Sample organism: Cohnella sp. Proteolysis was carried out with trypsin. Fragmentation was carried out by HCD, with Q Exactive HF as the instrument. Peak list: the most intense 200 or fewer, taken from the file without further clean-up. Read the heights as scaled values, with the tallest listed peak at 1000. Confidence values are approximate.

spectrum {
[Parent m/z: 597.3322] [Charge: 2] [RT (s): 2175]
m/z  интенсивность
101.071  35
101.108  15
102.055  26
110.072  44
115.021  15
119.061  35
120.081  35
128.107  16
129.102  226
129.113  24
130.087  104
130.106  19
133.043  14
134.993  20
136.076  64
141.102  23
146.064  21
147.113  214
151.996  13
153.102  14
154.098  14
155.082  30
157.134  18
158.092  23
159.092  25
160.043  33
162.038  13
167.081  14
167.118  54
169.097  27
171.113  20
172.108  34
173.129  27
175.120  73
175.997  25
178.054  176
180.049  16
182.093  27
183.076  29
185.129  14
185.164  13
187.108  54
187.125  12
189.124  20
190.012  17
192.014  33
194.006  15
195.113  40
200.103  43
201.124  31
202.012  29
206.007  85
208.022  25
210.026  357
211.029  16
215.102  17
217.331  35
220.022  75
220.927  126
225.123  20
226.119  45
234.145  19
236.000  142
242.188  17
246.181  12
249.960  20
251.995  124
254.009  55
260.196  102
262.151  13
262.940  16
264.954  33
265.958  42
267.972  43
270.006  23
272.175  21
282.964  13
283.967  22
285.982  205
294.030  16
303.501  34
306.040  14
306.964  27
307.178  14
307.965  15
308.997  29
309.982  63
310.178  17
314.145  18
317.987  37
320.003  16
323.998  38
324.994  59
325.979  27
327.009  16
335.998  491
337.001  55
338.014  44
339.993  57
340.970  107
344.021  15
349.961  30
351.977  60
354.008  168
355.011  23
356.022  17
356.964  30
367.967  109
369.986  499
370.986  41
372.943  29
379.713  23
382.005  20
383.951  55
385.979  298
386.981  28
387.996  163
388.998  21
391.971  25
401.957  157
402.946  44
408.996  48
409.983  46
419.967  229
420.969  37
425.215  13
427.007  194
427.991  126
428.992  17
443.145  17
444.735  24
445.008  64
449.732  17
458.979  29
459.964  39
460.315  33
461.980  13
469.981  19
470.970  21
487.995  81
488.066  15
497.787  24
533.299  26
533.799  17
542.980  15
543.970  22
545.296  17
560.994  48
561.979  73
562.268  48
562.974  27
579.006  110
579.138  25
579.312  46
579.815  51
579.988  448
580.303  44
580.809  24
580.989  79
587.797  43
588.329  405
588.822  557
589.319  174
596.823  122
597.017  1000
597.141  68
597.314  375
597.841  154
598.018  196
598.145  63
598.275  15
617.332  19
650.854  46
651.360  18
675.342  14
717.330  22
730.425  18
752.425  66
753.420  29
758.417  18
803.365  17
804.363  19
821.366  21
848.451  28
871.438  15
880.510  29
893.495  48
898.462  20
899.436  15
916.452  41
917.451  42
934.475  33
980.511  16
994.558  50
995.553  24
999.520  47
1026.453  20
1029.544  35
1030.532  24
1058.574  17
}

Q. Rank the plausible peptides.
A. QANKYESILK - 0.99

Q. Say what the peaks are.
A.
- 101.071: a1
- 101.108: immonium K
- 102.055: immonium E
- 129.102: y1-H2O
- 130.087: y1-NH3
- 130.106: y1-H2O M+1
- 136.076: immonium Y
- 147.113: y1
- 172.108: a2
- 182.093: b2-H2O
- 183.076: b2-NH3
- 200.103: b2
- 242.188: y2-H2O
- 260.196: y2
- 314.145: b3
- 425.215: b4-NH3
- 460.315: y4
- 497.787: y8²⁺
- 533.299: y9²⁺
- 533.799: y9²⁺ M+1
- 588.329: prec-H2O²⁺
- 588.822: prec-NH3²⁺
- 589.319: prec-NH3²⁺ M+1
- 717.330: b6-NH3
- 752.425: y6
- 803.365: b7-H2O
- 804.363: b7-NH3
- 821.366: b7
- 880.510: y7
- 916.452: b8-H2O
- 917.451: b8-NH3
- 934.475: b8
- 994.558: y8
- 995.553: y8 M+1
- 1029.544: b9-H2O
- 1030.532: b9-NH3

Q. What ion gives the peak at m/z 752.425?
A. Peak at m/z 752.425, assigned y6: the last 6 residues (YESILK), charge 1+.

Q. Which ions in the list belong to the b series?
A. b2, b3, b7 and b8.